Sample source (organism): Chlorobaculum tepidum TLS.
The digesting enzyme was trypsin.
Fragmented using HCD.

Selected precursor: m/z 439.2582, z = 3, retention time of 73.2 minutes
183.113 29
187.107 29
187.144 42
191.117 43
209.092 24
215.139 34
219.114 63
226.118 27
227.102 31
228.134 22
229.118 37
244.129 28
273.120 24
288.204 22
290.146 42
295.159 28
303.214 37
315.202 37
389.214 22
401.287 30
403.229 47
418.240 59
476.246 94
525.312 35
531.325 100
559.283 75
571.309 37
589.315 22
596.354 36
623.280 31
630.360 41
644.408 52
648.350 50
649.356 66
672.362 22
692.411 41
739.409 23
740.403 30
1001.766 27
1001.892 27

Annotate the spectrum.
226.12  b2-H2O
227.10  b2-NH3
244.13  b2
303.21  y2
315.20  a3
418.24  y3
531.33  y4
571.31  b5
644.41  y5
672.36  b6

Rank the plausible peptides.
KDVEVTLIDRK (prob. 99%)